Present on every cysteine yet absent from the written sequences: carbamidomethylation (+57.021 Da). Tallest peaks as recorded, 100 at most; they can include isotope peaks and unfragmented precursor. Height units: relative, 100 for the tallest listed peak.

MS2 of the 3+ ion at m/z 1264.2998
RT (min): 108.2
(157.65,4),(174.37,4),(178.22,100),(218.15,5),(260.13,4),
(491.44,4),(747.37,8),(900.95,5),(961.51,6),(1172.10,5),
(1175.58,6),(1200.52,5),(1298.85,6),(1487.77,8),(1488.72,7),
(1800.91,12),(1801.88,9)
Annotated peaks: y7 = 747.37, y9 +TL = 961.51, y14 = 1487.77, y17 +PDT = 1800.91, y17++ = 900.95, b16-NH3 = 1801.88
Peptide matches:
* ILSSK(+114.04)MGMEAVMALLEATPDTPACVVTLSGNQSVR - toss-up

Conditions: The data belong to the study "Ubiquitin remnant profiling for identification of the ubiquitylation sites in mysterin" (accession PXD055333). The sample comes from Homo sapiens. Experimental condition: strain: HEK293T; material: cells; genotype: mysterin RING finger and RZ finger mutant (H4014N/H4509A) overexpression; extract: K-ε-GG ubiquitin remnant peptide enrichment. Enzymatic digestion was performed using trypsin. Instrument: Orbitrap Fusion Lumos, HCD.